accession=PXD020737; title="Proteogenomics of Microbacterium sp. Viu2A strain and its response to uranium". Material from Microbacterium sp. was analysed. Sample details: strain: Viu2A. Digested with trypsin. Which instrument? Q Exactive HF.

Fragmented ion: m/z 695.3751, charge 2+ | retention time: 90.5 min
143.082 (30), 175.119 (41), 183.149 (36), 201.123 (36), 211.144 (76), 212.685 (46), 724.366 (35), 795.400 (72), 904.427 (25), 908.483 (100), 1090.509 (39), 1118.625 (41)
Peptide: AAEPLLATSVFDR
Probability: 99%
Modifications: none
Chemical formula: C62H100N16O20
Theoretical neutral mass: 1388.7300 Da
Bond coverage: 6 of 12
Protein match: ATP-dependent Clp protease proteolytic subunit (NMQ05_07515, A0ACD4B9Y4)
Position in protein: 2-14
Observed mass: 1388.736 Da
Peak identities: 143.082 is b2, 175.119 is y1, 183.149 is PL-CO internal, 211.144 is PL internal, 724.366 is y6, 795.400 is y7, 908.483 is y8, 1118.625 is y10